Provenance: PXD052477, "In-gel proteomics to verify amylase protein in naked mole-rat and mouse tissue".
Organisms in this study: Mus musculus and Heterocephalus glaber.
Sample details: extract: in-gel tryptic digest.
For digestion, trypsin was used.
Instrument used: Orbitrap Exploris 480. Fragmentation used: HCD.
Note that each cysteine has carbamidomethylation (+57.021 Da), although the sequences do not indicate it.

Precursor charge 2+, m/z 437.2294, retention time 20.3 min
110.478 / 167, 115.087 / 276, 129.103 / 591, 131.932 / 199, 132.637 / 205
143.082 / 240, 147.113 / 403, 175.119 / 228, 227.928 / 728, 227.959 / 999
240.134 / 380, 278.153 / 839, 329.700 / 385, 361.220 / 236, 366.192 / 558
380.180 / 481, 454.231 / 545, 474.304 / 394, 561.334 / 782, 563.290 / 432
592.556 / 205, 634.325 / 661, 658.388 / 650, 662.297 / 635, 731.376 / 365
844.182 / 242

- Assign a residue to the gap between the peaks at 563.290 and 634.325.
  Observed 71.035, residue mass 71.037, matched to alanine (A).

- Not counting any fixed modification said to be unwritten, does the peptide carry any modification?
  No, there is none to report.

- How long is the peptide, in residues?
  The peptide has 9 residues.

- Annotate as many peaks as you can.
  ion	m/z
y2	278.153
y6	634.325
y1-H2O	129.103
y7 2+	366.192
int PAAVD	454.231
y5	563.290
y1	147.113
b3	240.134
y7	731.376
a2	115.087
b2	143.082

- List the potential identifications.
    AAPAAVDMK, near certain, 99%

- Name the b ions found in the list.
  b2 and b3.

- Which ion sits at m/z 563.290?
  That peak, m/z 563.290, is y5: the last 5 residues (AVDMK), charge 1+.

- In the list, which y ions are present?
  y1, y2, y5, y6 and y7.

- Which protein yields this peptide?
  5'-nucleotidase domain-containing protein 3 (Nt5dc3, Q3UHB1, Mus musculus), residues 44 to 52.